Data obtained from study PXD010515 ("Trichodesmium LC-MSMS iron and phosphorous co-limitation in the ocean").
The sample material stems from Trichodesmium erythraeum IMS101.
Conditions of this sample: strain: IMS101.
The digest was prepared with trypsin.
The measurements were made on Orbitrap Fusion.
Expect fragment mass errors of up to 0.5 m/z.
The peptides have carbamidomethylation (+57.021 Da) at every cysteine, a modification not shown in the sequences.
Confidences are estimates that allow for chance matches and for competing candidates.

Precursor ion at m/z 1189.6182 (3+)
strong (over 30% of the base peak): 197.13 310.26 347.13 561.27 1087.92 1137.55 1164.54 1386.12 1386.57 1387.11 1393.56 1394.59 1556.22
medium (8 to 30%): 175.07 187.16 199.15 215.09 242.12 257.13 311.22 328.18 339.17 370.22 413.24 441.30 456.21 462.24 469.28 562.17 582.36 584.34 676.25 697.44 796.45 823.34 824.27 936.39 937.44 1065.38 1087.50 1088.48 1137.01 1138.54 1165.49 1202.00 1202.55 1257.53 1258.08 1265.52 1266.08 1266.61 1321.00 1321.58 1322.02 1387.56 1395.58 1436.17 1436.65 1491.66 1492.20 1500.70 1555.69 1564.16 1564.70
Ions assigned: y1 at 175.07, a2 at 187.16, b2-H2O at 197.13, b2 at 215.09, b3-H2O at 310.26, b3 at 328.18, y3 at 347.13, a4 at 413.24, b4 at 441.30, y4 at 462.24, y5 at 561.27, y5 isotope at 562.17, y6 at 676.25, b6 or y13^2+ at 697.44, b7 at 796.45, y7 at 823.34, y8 at 936.39, y8 isotope at 937.44, y9 at 1065.38, y20^2+ or b19^2+ at 1087.50, y21^2+ at 1137.55, y10 at 1164.54, y10 isotope at 1165.49, b22^2+ at 1202.55, y23^2+ at 1266.08, y25^2+ at 1386.57, y13 at 1393.56, y13 isotope at 1394.59, y26^2+ at 1436.17, y28^2+ at 1564.16
Proposed peptide: ITLIQQVLQQEVRPVLAEDGGDVELFDVDGDR
Conf.: 99%
Mods: none
Order not fixed by the main ion series: I1-T2, L8-Q9, Q10-E11, V12-D19, G20-D22, G30-D31